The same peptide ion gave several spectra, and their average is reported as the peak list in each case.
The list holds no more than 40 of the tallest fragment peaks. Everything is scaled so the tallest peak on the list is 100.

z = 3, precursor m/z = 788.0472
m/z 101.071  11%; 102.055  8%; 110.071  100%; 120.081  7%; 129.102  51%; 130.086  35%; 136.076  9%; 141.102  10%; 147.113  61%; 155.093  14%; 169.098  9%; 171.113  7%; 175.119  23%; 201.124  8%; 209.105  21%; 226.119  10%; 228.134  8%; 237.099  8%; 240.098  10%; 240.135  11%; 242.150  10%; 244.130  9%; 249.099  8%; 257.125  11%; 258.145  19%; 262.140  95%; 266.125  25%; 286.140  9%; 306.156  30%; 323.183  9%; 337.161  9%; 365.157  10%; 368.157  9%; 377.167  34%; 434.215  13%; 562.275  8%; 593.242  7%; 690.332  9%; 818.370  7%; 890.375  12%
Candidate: PAHQQQVADILRDPEASEN[+0.9840]DK
Probability correct: 99%
Next best: none found
Elemental formula: C98H156N30O38
Residues the ladder does not order: P1-A2, V7-D13, P14-A16, S17-E18
Labelled peaks:
mz,ion
101.071,imm. Q
102.055,imm. E
110.071,imm. H
129.102,y1-H2O
130.086,y1-NH3
141.102,a2
147.113,y1
169.098,b2
171.113,int VA
209.105,int AH
228.134,int QV
244.130,y2-H2O
257.125,int QQ
262.140,y2
266.125,int HQ
286.140,int VAD
306.156,b3
337.161,int AHQ
377.167,y3
434.215,b4
562.275,b5
593.242,y5
690.332,b6
890.375,y8

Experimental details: This sample is of Escherichia coli origin. For these spectra the fragmentation method was HCD.